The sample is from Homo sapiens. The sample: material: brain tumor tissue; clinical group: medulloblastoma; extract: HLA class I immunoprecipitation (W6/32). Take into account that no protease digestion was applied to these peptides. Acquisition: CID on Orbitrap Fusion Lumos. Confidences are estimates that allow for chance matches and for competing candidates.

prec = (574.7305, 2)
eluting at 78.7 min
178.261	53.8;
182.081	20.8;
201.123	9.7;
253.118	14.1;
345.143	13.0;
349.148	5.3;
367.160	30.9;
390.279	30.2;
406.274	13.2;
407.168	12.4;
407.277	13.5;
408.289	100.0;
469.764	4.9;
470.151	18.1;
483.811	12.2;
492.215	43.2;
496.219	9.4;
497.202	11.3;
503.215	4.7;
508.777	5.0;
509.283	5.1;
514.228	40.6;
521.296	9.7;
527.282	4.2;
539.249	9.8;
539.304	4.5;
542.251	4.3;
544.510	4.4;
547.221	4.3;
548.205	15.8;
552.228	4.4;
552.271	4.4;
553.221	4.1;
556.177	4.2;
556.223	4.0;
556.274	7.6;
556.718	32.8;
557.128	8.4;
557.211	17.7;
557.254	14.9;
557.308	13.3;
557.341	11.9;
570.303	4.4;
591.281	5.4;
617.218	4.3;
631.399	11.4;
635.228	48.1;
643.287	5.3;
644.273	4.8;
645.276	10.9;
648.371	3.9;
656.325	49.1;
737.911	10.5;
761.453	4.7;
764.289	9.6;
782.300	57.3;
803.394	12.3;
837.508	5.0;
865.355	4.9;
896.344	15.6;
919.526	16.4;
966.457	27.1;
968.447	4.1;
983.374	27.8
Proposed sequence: EENDFFNSF (secure)
Chemical formula: C52H65N11O19
Theoretical neutral mass: 1147.4458 Da
Precursor mass error: +0.5 ppm
Intensity explained: 32%
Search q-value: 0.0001
Source protein: PHD finger protein 3 (PHF3, Q92576)
Residues: 1394-1402
Organism: Homo sapiens
Observed mass: 1147.446 Da
Annotated peaks:
ion	m/z
y2	253.118
y3	367.160
y4	514.228
b5	635.228
b6	782.300
b7	896.344
b8	983.374
y3-H2O	349.148
y4-H2O	496.219
y4-NH3	497.202
y5-H2O	643.287
y5-NH3	644.273
b4-H2O	470.151
b5-H2O	617.218
b6-H2O	764.289
a3	345.143